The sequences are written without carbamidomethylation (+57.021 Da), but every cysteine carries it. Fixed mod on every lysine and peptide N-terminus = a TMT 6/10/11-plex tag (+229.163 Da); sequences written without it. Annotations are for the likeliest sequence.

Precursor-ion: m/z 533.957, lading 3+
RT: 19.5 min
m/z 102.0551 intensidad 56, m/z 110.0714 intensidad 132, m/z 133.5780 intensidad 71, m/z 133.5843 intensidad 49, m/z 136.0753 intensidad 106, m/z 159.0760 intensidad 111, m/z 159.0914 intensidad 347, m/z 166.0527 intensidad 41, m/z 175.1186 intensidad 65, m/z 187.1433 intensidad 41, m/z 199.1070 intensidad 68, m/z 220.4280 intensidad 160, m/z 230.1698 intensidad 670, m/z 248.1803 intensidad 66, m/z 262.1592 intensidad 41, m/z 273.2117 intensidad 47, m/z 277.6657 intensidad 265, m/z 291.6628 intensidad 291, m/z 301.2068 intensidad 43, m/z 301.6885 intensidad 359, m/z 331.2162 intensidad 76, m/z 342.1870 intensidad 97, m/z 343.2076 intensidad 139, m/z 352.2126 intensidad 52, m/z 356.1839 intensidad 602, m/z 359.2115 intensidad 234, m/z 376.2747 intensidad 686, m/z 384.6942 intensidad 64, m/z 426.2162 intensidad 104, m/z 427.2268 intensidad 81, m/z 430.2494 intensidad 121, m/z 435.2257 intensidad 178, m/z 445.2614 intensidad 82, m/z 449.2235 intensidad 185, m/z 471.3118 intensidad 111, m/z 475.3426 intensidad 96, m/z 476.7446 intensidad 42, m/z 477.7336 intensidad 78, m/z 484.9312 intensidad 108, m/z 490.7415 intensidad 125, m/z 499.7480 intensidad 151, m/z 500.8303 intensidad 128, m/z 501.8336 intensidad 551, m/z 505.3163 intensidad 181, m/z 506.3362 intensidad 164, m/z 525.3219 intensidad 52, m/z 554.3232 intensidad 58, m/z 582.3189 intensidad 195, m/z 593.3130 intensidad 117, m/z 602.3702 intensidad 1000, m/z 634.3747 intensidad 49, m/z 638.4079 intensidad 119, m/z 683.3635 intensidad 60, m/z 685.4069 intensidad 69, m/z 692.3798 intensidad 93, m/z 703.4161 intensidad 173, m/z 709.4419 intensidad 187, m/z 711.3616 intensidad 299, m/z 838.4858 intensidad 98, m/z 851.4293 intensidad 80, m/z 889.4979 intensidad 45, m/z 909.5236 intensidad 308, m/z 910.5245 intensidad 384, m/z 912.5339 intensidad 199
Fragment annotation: y3 602.37, y1 376.27, whole tag 230.17, b4(2+) 356.18, y3(2+) 301.69, imm(W) 159.09, b4 711.36, b3(2+) 291.66, b3 582.32, b5(2+) 449.22, y2 505.32, y4 703.42, b6(2+) 499.75, y4-H2O(2+) 343.21, imm(H) 110.07, b6-H2O(2+) 490.74, b2 445.26, y4-H2O 685.41, int(TP) 199.11, a4 683.36, a3 554.32, imm(E) 102.06, y4(2+) 352.21, y5 889.50
Likeliest peptide: NTHEWTPEK
Conf.: 98%
Modified residues: only the fixed ones; Formula: C66[13C]8H112N16[15N]2O21; Matched intensity: 55%; Bonds covered: 7 of 8; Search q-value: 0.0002; Measured neutral mass: 1598.849 Da

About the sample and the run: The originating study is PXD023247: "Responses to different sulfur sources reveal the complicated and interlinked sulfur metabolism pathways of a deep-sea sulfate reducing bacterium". The sample material stems from Oceanidesulfovibrio marinus. Sample conditions: run type: fraction series; strain: CS1; material: cells. Protein digestion was performed with trypsin. MS/MS on Q Exactive Plus, fragmentation by HCD.